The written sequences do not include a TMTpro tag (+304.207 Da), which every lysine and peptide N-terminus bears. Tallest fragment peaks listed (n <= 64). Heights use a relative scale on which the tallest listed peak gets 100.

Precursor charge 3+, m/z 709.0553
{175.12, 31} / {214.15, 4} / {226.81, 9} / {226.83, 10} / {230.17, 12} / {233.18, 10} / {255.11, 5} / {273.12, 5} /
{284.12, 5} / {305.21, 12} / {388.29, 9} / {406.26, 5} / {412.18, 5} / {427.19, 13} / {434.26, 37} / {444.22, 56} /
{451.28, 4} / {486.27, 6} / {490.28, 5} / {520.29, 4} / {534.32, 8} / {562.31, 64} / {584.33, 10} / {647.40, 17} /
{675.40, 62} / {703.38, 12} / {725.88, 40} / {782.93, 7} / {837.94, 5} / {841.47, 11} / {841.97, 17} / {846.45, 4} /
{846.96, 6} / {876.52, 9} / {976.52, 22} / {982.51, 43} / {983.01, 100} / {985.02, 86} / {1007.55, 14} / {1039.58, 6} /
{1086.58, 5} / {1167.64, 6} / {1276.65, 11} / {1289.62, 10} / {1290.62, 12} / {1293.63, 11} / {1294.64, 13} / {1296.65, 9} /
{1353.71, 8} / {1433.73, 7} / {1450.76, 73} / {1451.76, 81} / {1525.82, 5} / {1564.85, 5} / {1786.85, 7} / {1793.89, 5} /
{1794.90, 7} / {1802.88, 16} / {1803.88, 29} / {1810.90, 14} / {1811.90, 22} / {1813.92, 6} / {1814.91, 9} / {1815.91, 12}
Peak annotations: 1451.76 y10 M+1; 1450.76 y10; 562.31 b2; 675.40 b3; 444.22 y4; 725.88 y10++; 434.26 b1; 175.12 y1; 647.40 a3; 841.97 b9++ M+1; 1007.55 internal PGEQYK; 427.19 y4-NH3; 305.21 whole tag; 703.38 parent-NH3+++; 841.47 b9++; 584.33 y7++; 876.52 y5; 534.32 a2; 1353.71 y9; 1433.73 y10-NH3; 1039.58 y6; 1167.64 y7; 284.12 internal PGE; 412.18 internal PGEQ; 406.26 a1; 273.12 y2-NH3; 837.94 y12-NH3++; 1086.58 b7; 520.29 y6++; 846.45 y12++
ID: EQIPGEQYKPGDR
Confidence: very strong, 99%
Runners-up: none found
Calculated monoisotopic mass: 2124.1461 Da | Error: -0.9 ppm | Intensity explained: 54% | Bonds covered: 9 of 12 | Species: Bdellovibrio bacteriovorus | Observed mass: 2124.144 Da | Order taken from the database: G5-E6, P10-D12

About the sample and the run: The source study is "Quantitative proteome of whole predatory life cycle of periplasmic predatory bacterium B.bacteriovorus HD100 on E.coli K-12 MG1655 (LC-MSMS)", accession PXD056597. This one is from Bdellovibrio bacteriovorus HD100. Conditions of this sample: strain: HD100 and K-12 MG1655; material: cell pellet; genotype: wild type; medium: Ca/HEPES buffer. Protease used: trypsin. The instrument was Orbitrap Fusion Lumos.